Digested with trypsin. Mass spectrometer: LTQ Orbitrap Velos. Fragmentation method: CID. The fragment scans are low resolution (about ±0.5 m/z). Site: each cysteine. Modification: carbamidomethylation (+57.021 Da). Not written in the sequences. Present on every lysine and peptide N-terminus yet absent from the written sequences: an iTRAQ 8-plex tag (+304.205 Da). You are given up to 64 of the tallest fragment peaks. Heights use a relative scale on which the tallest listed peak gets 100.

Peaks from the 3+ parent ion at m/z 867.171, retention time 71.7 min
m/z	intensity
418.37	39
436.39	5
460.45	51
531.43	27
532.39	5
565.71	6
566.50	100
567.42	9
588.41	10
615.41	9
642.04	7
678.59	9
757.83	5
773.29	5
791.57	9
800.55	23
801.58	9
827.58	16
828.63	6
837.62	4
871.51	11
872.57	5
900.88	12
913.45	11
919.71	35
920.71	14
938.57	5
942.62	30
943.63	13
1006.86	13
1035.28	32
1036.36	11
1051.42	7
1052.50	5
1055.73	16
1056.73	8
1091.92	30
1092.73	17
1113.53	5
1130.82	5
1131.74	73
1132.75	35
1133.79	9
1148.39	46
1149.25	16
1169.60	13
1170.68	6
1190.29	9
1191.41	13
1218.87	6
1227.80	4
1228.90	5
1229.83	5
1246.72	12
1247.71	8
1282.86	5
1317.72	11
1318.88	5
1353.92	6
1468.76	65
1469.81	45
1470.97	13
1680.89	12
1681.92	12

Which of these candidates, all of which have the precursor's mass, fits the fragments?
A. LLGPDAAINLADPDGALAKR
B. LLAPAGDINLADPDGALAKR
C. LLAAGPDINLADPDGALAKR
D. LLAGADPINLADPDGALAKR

The answer is LLGPDAAINLADPDGALAKR, option A.

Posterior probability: 99%
Peak labels: 566.50 is y8^2, 1131.74 is y8, 1468.76 is b12, 460.45 is y6^2, 1469.81 is b12 13C, 418.37 is b1, 1132.75 is y8 13C, 919.71 is y6, 1035.28 is y18^2, 1091.92 is y19^2, 942.62 is b7, 531.43 is b2, 800.55 is b5, 1055.73 is b8, 920.71 is y6 13C, 1169.60 is b9, 1006.86 is y17^2, 943.63 is b7 13C, 1681.92 is b14 13C, 1680.89 is b14, 900.88 is y15^2, 1246.72 is y9, 1317.72 is y10, 871.51 is b6, 588.41 is b3, 791.57 is y4, 801.58 is b5 13C, 678.59 is y3, 1247.71 is y9 13C, 1056.73 is b8 13C, 642.04 is b10^2, 1353.92 is b11, 1170.68 is b9 13C, 436.39 is b6^2, 773.29 is y12^2, 1318.88 is y10 13C, 532.39 is b2 13C, 872.57 is b6 13C, 1282.86 is b10, 1228.90 is y9-H2O